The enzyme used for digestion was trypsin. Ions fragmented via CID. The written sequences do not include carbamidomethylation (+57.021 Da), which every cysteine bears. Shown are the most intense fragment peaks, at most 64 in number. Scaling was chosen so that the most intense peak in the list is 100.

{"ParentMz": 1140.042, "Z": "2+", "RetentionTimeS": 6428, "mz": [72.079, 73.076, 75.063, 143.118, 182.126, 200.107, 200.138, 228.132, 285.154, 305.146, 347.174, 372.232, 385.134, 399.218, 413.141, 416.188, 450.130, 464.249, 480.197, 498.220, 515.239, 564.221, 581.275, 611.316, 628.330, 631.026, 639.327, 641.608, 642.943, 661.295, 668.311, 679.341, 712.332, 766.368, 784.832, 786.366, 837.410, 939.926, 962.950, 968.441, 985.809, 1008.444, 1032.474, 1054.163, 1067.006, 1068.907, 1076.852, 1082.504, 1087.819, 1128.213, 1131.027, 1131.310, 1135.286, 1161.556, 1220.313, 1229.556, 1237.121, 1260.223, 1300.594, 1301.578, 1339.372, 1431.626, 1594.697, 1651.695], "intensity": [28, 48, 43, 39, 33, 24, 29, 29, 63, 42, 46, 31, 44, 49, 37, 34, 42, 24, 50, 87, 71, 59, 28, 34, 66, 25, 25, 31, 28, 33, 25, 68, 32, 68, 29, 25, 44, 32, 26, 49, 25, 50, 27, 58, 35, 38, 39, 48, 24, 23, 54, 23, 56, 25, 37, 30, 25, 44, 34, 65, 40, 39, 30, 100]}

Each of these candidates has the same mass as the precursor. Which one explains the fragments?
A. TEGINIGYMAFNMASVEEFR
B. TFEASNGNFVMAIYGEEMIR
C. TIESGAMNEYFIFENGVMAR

A, peptide TEGINIGYMAFNMASVEEFR. b and y ions matched in the spectrum: 13 for A, 0 for B and 1 for C.

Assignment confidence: 0.90
Peaks accounted for: y14 (1651.695); b5-NH3 (498.220); b5 (515.239); y6 (766.368); y5 (679.341); b6 (628.330); internal GIN (285.154); parent-H2O++ (1131.027); y8 (968.441); y9 (1082.504); y7 (837.410); y12 (1431.626); y11 (1300.594); y16++ (939.926); y13 (1594.697); y10 (1229.556); imm V (72.079); b10-H2O (1032.474)